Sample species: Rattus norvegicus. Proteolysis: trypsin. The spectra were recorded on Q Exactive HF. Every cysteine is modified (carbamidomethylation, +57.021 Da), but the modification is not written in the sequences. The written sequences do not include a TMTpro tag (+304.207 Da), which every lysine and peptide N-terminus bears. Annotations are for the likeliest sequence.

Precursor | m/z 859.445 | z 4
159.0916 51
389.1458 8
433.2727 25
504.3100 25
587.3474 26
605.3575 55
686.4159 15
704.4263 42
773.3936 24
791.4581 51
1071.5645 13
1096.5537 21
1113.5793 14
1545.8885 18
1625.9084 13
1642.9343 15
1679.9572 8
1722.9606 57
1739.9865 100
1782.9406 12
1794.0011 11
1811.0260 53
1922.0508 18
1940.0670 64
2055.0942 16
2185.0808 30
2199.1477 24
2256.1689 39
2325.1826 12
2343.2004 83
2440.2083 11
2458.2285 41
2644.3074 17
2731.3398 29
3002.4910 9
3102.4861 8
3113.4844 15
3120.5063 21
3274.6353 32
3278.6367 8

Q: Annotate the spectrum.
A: Imm-W 159.0916, internal SWD 389.1458, b1 433.2727, b2 504.3100, b3-H2O 587.3474, b3 605.3575, b4-H2O 686.4159, b4 704.4263, y7 773.3936, b5 791.4581, y17++ 1071.5645, y10-NH3 1096.5537, y10 1113.5793, y11 1545.8885, y12-NH3 1625.9084, y12 1642.9343, y13-NH3 1722.9606, y13 1739.9865, y14-NH3 1794.0011, y14 1811.0260, y15-H2O 1922.0508, y15 1940.0670, y16 2055.0942, y18 2199.1477, y19 2256.1689, y20-H2O 2325.1826, y20 2343.2004, y21-H2O 2440.2083, y21 2458.2285, y22 2644.3074, y23 2731.3398, y26 3002.4910

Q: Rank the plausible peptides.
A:
1) QATVSWDSGGSDEAPPKPSRPGYPSPR (confident)

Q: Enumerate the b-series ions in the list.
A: b1, b2, b3, b4 and b5.